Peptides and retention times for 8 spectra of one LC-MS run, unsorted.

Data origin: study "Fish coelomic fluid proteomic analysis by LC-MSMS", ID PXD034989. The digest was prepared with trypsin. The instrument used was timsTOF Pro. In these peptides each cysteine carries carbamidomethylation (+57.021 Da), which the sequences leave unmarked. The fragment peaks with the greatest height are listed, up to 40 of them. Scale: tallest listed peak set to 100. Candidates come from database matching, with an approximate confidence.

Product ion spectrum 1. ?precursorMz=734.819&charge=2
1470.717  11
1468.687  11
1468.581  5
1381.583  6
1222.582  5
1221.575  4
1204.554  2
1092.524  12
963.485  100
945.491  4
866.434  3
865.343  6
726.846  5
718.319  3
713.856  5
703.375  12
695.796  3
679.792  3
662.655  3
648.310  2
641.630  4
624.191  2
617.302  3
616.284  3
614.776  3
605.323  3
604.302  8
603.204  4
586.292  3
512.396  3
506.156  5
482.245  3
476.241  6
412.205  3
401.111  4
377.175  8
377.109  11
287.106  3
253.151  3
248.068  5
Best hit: SCEEPYVQVSDR, 99%
Peak labels: y3 at 377.175, y4 at 476.241, y5 at 604.302, y6 at 703.375, y7 at 866.434, y8 at 963.485, y8++ at 482.245, y9 at 1092.524, y10 at 1221.575, y11 at 1381.583, b2 at 248.068, b3 at 377.109, b4 at 506.156, b5 at 603.204, b7 at 865.343, y5-H2O at 586.292, y8-H2O at 945.491, y10-NH3 at 1204.554, y10 isotope at 1222.582
Elution time: 31.4 minutes

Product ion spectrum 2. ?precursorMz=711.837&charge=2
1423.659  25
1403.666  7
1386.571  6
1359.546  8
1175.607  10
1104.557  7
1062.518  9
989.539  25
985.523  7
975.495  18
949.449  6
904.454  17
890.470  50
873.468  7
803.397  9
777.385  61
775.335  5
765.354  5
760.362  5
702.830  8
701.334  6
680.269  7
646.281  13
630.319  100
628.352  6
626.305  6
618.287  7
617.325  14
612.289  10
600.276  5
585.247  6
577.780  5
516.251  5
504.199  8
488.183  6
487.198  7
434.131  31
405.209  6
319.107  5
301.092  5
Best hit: CSADVLFPQTER, 99%
Peak labels: y3 at 405.209, y5 at 630.319, y6 at 777.385, y7 at 890.470, y8 at 989.539, y9 at 1104.557, y10 at 1175.607, b3 at 319.107, b4 at 434.131, b6 at 646.281, y4-NH3 at 516.251, y6-NH3 at 760.362, b3-H2O at 301.092, b7-H2O at 775.335, a6 at 618.287, precursor-H2O++ at 702.830
Elution time: 47.2 minutes

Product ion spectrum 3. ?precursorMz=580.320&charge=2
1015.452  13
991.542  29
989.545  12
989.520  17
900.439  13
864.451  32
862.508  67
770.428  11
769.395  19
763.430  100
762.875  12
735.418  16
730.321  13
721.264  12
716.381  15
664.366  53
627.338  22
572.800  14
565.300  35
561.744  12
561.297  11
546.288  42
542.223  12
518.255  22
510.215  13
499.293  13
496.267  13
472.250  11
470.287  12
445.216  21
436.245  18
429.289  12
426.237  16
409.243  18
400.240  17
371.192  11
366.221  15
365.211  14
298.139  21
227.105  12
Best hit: APEVVVEAFAK, 99%
Peak labels: y3 at 365.211, y5 at 565.300, y6 at 664.366, y7 at 763.430, y8 at 862.508, y9 at 991.542, b3 at 298.139
Elution time: 54.2 minutes

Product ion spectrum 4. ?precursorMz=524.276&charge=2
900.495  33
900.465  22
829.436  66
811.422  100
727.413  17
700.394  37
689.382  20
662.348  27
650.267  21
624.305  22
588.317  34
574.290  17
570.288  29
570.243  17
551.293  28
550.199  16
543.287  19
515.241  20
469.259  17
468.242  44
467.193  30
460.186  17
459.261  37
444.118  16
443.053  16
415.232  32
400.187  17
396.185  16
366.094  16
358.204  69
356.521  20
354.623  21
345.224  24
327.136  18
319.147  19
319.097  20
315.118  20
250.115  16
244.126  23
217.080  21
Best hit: FAELQTPNK, 99%
Peak labels: y3 at 358.204, y4 at 459.261, y6 at 700.394, y7 at 829.436, y7++ at 415.232, y8 at 900.465, y2-NH3 at 244.126, y5-NH3 at 570.288, y7-H2O at 811.422
Elution time: 27.3 minutes

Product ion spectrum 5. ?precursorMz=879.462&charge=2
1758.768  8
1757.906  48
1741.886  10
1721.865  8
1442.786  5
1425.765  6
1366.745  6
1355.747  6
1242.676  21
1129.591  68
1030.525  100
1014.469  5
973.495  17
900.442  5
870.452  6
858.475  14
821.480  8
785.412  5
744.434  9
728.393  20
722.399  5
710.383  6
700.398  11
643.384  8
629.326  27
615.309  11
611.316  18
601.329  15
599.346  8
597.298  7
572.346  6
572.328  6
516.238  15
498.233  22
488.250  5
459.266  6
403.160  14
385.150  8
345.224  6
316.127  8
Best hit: WESLLVGDNTALNGIR, 99%
Peak labels: y3 at 345.224, y4 at 459.266, y5 at 572.346, y6 at 643.384, y7 at 744.434, y8 at 858.475, y9 at 973.495, y10 at 1030.525, y11 at 1129.591, y12 at 1242.676, y13 at 1355.747, y14 at 1442.786, b2 at 316.127, b3 at 403.160, b4 at 516.238, b5 at 629.326, b6 at 728.393, b7 at 785.412, b8 at 900.442, y14-NH3 at 1425.765, b3-H2O at 385.150, b4-H2O at 498.233, b5-H2O at 611.316, b6-H2O at 710.383, a4 at 488.250, a5 at 601.329, a6 at 700.398, precursor-H2O++ at 870.452, precursor at 1757.906
Elution time: 76.2 minutes

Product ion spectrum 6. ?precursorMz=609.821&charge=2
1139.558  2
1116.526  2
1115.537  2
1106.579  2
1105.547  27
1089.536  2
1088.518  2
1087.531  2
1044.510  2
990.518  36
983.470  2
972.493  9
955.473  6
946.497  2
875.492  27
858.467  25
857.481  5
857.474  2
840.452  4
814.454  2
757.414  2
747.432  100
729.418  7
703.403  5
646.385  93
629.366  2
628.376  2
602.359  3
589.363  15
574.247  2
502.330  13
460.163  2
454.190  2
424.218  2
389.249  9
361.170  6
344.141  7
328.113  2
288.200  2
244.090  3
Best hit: LDDQTGSLTIR, 99%
Peak labels: y2 at 288.200, y3 at 389.249, y4 at 502.330, y5 at 589.363, y6 at 646.385, y7 at 747.432, y8 at 875.492, y9 at 990.518, y10 at 1105.547, b3 at 344.141, b10 at 1044.510, y6-H2O at 628.376, y6-NH3 at 629.366, y7-H2O at 729.418, y8-H2O at 857.481, y8-NH3 at 858.467, y9-H2O at 972.493, y10-H2O at 1087.531, y10-NH3 at 1088.518, b4-H2O at 454.190, int. DQ at 244.090, int. DDQT at 460.163
Elution time: 36.2 minutes

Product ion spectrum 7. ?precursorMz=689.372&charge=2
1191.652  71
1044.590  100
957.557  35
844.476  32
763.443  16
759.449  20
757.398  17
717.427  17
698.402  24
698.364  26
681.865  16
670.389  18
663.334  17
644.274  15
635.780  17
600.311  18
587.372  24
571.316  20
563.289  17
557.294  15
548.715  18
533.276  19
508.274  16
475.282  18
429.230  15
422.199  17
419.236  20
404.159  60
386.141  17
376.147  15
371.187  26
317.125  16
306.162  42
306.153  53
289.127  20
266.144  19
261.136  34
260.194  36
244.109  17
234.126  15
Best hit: WFSLEQLVDLK, 99%
Peak labels: y2 at 260.194, y5 at 587.372, y7 at 844.476, y8 at 957.557, y9 at 1044.590, y10 at 1191.652, y6-NH3 at 698.402, a2 at 306.162, int. LEQ at 371.187
Elution time: 93.1 minutes

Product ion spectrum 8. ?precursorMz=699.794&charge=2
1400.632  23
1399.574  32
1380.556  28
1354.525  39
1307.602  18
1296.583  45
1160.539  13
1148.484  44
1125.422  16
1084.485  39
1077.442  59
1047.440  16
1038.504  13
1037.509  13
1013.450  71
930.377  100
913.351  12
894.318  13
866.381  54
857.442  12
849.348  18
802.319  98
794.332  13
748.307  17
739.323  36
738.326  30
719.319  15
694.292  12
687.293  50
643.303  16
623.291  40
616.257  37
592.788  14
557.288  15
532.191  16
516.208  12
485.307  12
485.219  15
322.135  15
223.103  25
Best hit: SYAFQDAMYM(ox)R, 95%
Peak labels: y3 at 485.219, y4 at 616.257, y5 at 687.293, y6 at 802.319, y7 at 930.377, y9 at 1148.484, b3 at 322.135, b9 at 1077.442, y5-CH4SO at 623.291, y6-CH4SO at 738.326, y7-CH4SO at 866.381, y7-NH3 at 913.351, y8-CH4SO at 1013.450, y9-CH4SO at 1084.485
Elution time: 48.5 minutes